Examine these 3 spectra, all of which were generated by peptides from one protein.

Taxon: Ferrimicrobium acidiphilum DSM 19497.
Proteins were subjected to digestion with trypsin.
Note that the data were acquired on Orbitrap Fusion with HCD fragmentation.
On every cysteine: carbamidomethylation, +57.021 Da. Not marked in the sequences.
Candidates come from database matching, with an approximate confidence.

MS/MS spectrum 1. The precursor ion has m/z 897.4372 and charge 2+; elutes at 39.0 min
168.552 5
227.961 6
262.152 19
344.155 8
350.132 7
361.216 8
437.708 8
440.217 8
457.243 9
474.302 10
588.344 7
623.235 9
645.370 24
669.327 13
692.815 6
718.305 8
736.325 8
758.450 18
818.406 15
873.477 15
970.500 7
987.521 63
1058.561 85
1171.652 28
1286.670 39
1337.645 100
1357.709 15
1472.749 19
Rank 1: ASYN[+0.9840]ADLANDLGNLVSR, probability 98%
Assignments: 262.152: y2, 361.216: y3, 474.302: y4, 588.344: y5, 623.235: b6, 645.370: y6, 718.305: b7-H2O, 736.325: b7, 758.450: y7, 818.406: y15²⁺, 873.477: y8, 970.500: y9-NH3, 987.521: y9, 1058.561: y10, 1171.652: y11, 1286.670: y12, 1357.709: y13, 1472.749: y14

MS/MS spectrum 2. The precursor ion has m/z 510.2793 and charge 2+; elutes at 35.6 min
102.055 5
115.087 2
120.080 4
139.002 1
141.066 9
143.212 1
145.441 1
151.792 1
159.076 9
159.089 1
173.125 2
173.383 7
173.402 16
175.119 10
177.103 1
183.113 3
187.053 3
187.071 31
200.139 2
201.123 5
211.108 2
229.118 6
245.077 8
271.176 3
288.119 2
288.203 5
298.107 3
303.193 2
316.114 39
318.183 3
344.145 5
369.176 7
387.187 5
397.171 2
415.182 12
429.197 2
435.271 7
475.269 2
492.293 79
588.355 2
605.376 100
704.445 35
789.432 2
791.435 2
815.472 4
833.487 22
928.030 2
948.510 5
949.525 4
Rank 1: AN[+0.9840]EVLGFLR, probability 99%
Assignments: 102.055: imm. E, 120.080: imm. F, 159.076: a2, 175.119: y1, 187.071: b2, 201.123: int EV-CO, 211.108: int EV-H2O, 229.118: int EV, 245.077: int N[+0.9840]E, 271.176: y2-NH3, 288.119: a3, 288.203: y2, 298.107: b3-H2O, 303.193: y5²⁺, 316.114: b3, 318.183: int LGF, 344.145: int N[+0.9840]EV, 387.187: a4, 397.171: b4-H2O, 415.182: b4, 435.271: y3, 475.269: y4-NH3, 492.293: y4, 588.355: y5-NH3, 605.376: y5, 704.445: y6, 815.472: y7-H2O, 833.487: y7, 948.510: y8

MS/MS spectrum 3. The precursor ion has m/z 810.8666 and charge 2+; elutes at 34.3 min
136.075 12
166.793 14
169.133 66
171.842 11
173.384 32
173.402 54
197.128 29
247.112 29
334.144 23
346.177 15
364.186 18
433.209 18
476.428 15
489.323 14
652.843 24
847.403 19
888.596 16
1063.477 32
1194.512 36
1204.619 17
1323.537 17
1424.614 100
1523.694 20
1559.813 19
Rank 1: PVTEMSEENYFFK, probability 99%
Assignments: 136.075: imm. Y, 169.133: a2, 197.128: b2, 847.403: y6, 1063.477: y8, 1194.512: y9, 1323.537: y10, 1424.614: y11, 1523.694: y12

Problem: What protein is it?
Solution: Methionine--tRNA ligase (metG, A0A0D8FYT4).

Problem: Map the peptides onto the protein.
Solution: PVTEMSEENYFFK (150-162), ANEVLGFLR (187-195), ASYNADLANDLGNLVSR (341-357).

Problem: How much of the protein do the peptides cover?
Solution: The protein has 498 residues and they cover 39 of them (8%).